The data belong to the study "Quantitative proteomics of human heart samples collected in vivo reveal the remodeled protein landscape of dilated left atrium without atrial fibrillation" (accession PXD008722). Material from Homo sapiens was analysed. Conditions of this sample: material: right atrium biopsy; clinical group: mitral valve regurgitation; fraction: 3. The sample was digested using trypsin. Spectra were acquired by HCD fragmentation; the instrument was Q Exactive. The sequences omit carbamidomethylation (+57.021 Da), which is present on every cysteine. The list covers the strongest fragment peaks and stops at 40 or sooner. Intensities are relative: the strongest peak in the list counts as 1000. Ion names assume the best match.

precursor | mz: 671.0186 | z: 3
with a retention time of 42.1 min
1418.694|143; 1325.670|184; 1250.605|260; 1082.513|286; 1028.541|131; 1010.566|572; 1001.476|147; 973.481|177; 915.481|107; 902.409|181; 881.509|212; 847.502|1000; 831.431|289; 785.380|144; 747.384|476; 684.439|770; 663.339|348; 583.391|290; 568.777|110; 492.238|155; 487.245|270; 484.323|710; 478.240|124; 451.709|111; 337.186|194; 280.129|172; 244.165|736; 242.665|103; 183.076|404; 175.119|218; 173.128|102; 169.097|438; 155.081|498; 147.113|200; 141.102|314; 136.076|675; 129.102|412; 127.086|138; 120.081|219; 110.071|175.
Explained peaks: y1 at 175.119, y4 at 484.323, y4 2+ at 242.665, y5 at 583.391, y6 at 684.439, y7 at 847.502, y8 at 1010.566, b7 at 902.409, b7 2+ at 451.709, b8 at 1001.476, b8-H2O 2+ at 492.238, a8 at 973.481, imm. Y at 136.076
Likeliest peptide: KRGW[Oxidation]DENVYYTVPLVR (confidence 35%)
Neutral mass: 2010.034 Da